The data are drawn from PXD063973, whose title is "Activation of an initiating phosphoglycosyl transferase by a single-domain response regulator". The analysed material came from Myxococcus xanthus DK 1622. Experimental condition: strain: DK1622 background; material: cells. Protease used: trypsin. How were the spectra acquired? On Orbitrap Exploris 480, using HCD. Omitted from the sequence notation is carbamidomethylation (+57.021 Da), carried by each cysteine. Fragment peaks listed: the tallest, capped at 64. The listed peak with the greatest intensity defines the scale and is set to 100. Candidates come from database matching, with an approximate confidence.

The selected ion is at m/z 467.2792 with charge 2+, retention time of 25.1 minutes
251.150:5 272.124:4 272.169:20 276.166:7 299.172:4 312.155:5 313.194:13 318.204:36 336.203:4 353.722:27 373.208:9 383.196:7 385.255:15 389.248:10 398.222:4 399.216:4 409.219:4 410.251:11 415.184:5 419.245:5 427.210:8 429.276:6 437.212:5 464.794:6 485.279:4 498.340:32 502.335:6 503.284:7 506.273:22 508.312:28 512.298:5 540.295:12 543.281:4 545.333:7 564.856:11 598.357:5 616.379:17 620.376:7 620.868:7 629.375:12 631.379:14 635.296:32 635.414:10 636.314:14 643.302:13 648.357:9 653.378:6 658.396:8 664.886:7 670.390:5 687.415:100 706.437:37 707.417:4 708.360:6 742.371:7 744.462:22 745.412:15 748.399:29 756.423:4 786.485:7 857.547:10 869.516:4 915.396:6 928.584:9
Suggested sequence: FVANLLTR, 0.99
Formula: C43H72N12O11
Monoisotopic mass: 932.5444 Da
Explained intensity: 21%
Bond coverage: 6 of 7
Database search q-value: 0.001
From protein: Adenylyl-sulfate kinase (MXAN_4064, Q1D531)
Observed mass: 932.544 Da
Termini: one end was not made by the enzyme
What each peak is: y2 (276.166); int. ANL (299.172); y3 (389.248); y4 (502.335); y5 (616.379); b6 (658.396); y6-17 (670.390); y6 (687.415); y7 (786.485)